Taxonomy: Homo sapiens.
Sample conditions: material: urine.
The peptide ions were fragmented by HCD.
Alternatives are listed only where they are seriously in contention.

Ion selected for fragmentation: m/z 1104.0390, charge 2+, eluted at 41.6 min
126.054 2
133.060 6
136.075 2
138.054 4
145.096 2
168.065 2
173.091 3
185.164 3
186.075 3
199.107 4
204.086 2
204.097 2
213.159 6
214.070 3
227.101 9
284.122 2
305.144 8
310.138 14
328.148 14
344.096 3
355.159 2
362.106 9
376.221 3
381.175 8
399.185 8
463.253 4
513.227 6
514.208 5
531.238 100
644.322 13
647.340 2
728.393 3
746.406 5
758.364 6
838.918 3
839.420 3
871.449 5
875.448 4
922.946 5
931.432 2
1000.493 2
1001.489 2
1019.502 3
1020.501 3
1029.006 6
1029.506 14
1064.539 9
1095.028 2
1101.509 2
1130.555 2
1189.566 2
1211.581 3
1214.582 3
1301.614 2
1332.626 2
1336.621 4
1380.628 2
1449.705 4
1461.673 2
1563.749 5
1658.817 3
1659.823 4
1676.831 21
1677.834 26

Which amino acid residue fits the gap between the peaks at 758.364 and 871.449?
The difference is 113.085, which corresponds to leucine or isoleucine (L/I), residue mass 113.084.

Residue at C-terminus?
It is asparagine (N).

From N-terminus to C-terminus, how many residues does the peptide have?
The peptide has 21 residues.

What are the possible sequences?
{"IVYSPSVEGSSTELNLPETAN": "99%"}

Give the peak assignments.
133.060 -> y1, 136.075 -> immonium Y, 145.096 -> int. TA-CO, 173.091 -> int. TA, 185.164 -> a2, 199.107 -> int. PE-CO, 204.097 -> y2, 213.159 -> b2, 227.101 -> int. PE, 305.144 -> y3, 310.138 -> int. PET-H2O, 328.148 -> int. PET, 376.221 -> b3, 399.185 -> int. PETA, 463.253 -> b4, 513.227 -> y5-H2O, 514.208 -> y5-NH3, 531.238 -> y5, 644.322 -> y6, 647.340 -> b6, 728.393 -> b7-H2O, 746.406 -> b7, 758.364 -> y7, 871.449 -> y8, 875.448 -> b8, 1000.493 -> y9, 1001.489 -> b10-H2O, 1019.502 -> b10, 1020.501 -> b10 M+1, 1095.028 -> precursor-H2O++, 1189.566 -> b12-H2O, 1332.626 -> y13, 1336.621 -> b13, 1449.705 -> b14, 1461.673 -> y14, 1563.749 -> b15, 1658.817 -> b16-H2O, 1659.823 -> b16-H2O M+1, 1676.831 -> b16, 1677.834 -> b16 M+1

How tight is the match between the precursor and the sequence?
The calculated m/z equals 1104.0393; accordingly, the error equals -0.3 ppm.